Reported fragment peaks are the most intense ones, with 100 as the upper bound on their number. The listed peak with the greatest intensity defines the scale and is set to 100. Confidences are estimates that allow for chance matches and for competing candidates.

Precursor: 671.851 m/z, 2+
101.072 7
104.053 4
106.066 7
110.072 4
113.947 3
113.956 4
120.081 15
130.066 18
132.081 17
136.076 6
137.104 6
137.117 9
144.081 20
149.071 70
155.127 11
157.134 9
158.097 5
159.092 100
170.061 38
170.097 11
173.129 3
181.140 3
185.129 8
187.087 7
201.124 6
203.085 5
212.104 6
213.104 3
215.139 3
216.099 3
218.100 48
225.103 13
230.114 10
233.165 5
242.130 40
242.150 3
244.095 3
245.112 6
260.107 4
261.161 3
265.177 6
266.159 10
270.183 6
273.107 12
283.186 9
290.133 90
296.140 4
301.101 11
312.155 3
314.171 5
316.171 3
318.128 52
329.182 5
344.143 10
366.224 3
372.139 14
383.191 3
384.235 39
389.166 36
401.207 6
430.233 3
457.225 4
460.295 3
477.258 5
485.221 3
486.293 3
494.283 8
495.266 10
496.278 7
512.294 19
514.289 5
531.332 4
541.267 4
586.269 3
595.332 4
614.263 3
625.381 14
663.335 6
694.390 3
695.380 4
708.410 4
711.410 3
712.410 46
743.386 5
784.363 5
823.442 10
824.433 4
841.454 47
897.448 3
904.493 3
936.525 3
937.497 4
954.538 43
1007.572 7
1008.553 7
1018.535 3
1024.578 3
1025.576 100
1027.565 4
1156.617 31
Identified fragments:
mz,ion
155.127,y1
283.186,y2
384.235,y3
512.294,y4
625.381,y5
712.410,y6
841.454,y7
954.538,y8
1025.576,y9
1156.617,y10
318.128,b2
389.166,b3
137.117,y1-18
265.177,y2-18
266.159,y2-17
366.224,y3-18
494.283,y4-18
495.266,y4-17
695.380,y6-17
823.442,y7-18
824.433,y7-17
936.525,y8-18
1007.572,y9-18
1008.553,y9-17
290.133,a2
663.335,parent-17(2+)
157.134,int AL-28
173.129,int SL-28
185.129,int AL
201.124,int SL
203.085,int MA
212.104,int QT-18
230.114,int QT
242.150,int LQ
314.171,int ALE
316.171,int MAL
329.182,int SLQ
401.207,int ALES
430.233,int SLQT
101.072,immonium Q
104.053,immonium M
159.092,immonium W
Putative IDs:
- WMALESLQTQK(+8) (0.99)
PTMs: a heavy SILAC label on K11
Share of listed intensity explained: 61%
Cleavages seen: 10 of 10
Neutral mass: 1341.687 Da

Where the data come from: In terms of species, the sample is from Homo sapiens. Sample details: strain: SNU-16; material: cells; health: stomach cancer; fraction: fraction 6. Cleaved with trypsin. Fragmentation by HCD; spectra measured on Q Exactive.